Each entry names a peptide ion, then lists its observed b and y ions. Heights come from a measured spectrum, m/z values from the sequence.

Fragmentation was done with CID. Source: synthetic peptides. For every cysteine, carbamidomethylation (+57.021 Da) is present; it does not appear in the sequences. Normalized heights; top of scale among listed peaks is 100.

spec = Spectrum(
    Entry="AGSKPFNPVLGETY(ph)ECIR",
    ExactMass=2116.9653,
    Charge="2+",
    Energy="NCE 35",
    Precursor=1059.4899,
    msms=[
    (441.246,4,"b5+"),
    (448.234,7,"y3+"),
    (577.276,8,"y4+"),
    (588.314,7,"b6+"),
    (599.317,1,"b12++"),
    (610.755,2,"y9++"),
    (660.289,4,"y10++"),
    (702.357,19,"b7+"),
    (708.815,5,"y11++"),
    (765.837,7,"y12++"),
    (771.355,4,"b14++"),
    (799.410,4,"b8+"),
    (820.306,14,"y5+"),
    (835.877,2,"b15++"),
    (839.371,6,"y13++"),
    (887.897,26,"y14++"),
    (898.478,22,"b9+"),
    (921.354,27,"y6+"),
    (951.945,44,"y15++"),
    (972.434,5,"b17++"),
    (995.461,76,"y16++"),
    (1011.562,40,"b10+"),
    (1023.971,17,"y17++"),
    (1050.396,89,"y7+"),
    (1068.584,3,"b11+"),
    (1107.418,71,"y8+"),
    (1197.626,13,"b12+"),
    (1220.502,56,"y9+"),
    (1298.674,9,"b13+"),
    (1319.570,13,"y10+"),
    (1416.623,100,"y11+"),
    (1530.666,19,"y12+"),
    (1541.704,4,"b14+"),
    (1670.746,6,"b15+"),
    (1677.734,10,"y13+"),
    (1774.787,77,"y14+"),
    (1902.882,1,"y15+"),
    (1943.861,11,"b17+")
]
)

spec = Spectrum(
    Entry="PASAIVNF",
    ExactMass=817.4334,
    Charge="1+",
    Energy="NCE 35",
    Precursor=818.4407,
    msms=[
    (256.129,7,"b3+"),
    (280.129,8,"y2+"),
    (327.166,28,"b4+"),
    (379.198,3,"y3+"),
    (440.250,72,"b5+"),
    (492.282,9,"y4+"),
    (539.319,98,"b6+"),
    (563.319,2,"y5+"),
    (650.351,6,"y6+"),
    (653.362,100,"b7+")
]
)

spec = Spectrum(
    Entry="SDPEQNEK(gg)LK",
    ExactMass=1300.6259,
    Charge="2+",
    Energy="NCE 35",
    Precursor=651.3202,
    msms=[
    (502.335,2,"y3+"),
    (550.291,100,"y8++"),
    (557.220,1,"b5+"),
    (631.377,1,"y4+"),
    (745.420,4,"y5+"),
    (873.479,4,"y6+"),
    (1099.574,1,"y8+"),
    (1155.528,2,"b9+")
]
)

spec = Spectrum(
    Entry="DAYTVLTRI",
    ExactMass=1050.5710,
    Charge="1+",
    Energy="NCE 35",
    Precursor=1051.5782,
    msms=[
    (389.251,1,"y3+"),
    (451.182,1,"b4+"),
    (550.251,2,"b5+"),
    (663.335,2,"b6+"),
    (702.451,2,"y6+"),
    (865.514,2,"y7+"),
    (920.484,15,"b8+"),
    (936.551,100,"y8+")
]
)